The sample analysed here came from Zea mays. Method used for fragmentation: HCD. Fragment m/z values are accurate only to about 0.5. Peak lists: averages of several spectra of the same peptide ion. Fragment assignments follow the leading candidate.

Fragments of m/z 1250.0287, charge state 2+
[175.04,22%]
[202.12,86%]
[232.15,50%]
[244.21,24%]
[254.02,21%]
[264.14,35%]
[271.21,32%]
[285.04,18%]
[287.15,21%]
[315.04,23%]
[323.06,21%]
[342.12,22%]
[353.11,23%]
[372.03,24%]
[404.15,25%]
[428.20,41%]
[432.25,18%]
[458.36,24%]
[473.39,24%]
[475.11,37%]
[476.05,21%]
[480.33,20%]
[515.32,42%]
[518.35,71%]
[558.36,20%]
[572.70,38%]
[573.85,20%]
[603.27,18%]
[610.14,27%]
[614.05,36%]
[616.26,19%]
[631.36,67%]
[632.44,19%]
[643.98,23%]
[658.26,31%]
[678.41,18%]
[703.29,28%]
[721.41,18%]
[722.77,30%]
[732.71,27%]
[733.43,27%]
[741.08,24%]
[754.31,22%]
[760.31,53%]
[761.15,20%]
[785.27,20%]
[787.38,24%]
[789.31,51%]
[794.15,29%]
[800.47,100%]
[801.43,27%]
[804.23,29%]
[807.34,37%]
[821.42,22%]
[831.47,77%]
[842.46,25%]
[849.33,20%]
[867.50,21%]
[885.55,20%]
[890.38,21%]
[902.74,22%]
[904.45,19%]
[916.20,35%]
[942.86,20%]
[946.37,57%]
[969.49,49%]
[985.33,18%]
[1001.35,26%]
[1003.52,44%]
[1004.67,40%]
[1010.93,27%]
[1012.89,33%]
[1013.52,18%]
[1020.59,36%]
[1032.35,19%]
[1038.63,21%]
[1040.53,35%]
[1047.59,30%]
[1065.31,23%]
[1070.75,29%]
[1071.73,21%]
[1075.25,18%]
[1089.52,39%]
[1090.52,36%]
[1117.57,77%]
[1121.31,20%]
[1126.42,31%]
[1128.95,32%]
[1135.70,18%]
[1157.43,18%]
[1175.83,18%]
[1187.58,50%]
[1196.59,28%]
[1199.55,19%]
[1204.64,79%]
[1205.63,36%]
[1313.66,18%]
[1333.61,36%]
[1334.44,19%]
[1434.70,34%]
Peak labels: y(1) (175.04); b(2) (202.12); y(2) (232.15); b(3)-H2O (271.21); b(4)-H2O (342.12); b(5) (475.11); y(5) (518.35); y(6) (631.36); y(6) isotope (632.44); y(7) (760.31); y(7) isotope (761.15); y(8) (831.47); y(9) (946.37); y(10) (1003.52); y(19) 2+ (1012.89); b(10) (1065.31); y(11) (1117.57); y(12) (1204.64); y(12) isotope (1205.63); y(13) (1333.61); y(13) isotope (1334.44); y(14) (1434.70)
Sequence: SNSADPSDQYTESNGDAELGTQGR
Match confidence: 99%
Calculated mass: 2498.0429 Da
Share of listed intensity explained: 32%